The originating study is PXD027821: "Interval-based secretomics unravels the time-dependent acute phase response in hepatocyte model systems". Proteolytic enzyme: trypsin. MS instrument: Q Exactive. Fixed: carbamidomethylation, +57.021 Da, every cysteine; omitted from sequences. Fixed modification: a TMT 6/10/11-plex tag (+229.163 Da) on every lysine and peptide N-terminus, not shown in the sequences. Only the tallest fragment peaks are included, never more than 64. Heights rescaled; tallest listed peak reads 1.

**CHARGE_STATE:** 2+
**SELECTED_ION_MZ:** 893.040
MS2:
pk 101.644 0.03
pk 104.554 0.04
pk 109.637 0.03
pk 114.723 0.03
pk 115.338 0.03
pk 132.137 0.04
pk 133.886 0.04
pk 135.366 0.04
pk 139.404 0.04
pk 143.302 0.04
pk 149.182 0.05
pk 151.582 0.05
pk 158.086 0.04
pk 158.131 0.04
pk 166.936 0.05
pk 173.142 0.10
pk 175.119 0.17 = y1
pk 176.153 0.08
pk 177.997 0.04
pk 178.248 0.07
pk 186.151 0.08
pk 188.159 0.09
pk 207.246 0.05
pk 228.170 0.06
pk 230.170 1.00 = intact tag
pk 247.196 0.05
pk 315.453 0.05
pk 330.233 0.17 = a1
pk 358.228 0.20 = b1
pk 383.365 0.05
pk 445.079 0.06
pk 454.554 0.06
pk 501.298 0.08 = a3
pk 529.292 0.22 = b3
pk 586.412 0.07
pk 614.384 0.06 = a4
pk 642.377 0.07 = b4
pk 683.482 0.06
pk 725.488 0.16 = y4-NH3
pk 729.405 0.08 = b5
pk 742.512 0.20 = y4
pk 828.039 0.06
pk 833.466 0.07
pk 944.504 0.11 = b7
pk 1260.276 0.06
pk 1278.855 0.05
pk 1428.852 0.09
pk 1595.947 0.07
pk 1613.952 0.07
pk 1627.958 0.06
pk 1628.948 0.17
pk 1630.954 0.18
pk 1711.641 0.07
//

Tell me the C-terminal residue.
Arginine (R).

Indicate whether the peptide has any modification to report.
No.

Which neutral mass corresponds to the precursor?
Using (m/z − 1.00728) × 2, the mass is 1784.065 Da.

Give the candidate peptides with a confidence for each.
QGNLSSQVPLKR
Probability: 99%

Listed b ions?
b1, b3, b4, b5 and b7.

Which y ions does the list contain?
y1 and y4.

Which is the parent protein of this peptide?
DNA-dependent protein kinase catalytic subunit (PRKDC, P78527), residues 3148 to 3159.

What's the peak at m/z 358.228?
The ion b1 accounts for m/z 358.228: the first residue (Q), charge 1+.